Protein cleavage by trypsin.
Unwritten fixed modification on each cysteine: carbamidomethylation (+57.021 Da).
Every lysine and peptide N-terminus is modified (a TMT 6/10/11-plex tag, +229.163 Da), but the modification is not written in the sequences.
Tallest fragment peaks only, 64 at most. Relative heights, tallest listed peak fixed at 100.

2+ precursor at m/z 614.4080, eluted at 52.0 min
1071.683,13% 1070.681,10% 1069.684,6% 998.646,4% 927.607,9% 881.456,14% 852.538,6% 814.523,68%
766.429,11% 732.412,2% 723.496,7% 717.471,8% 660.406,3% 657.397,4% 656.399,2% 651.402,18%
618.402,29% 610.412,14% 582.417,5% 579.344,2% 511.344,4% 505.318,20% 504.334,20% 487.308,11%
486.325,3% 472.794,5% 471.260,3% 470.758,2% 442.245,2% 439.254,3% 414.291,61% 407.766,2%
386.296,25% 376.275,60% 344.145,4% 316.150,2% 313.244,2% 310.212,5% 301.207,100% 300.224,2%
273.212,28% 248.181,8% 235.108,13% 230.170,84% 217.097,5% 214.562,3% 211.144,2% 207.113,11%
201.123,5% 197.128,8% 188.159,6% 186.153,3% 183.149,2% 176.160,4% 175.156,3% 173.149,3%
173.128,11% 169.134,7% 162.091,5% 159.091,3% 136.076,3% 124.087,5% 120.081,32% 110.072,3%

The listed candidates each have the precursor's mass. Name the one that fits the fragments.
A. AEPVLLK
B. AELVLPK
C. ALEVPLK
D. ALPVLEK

D, that is, ALPVLEK. Match counts for b and y ions: 4 for A, 4 for B, 7 for C and 13 for D.

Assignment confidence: secure
What each peak is:
169.13 int PV-28
183.15 int LP-28
197.13 int PV
211.14 int LP
230.17 whole tag
273.21 a_1
301.21 b_1
310.21 int LPV
376.28 y_1
386.30 a_2
407.77 y_5(2+)
414.29 b_2
439.25 int PVLE
487.31 y_2-18
505.32 y_2
511.34 b_3
582.42 a_4
610.41 b_4
618.40 y_3
717.47 y_4
723.50 b_5
814.52 y_5
852.54 b_6
927.61 y_6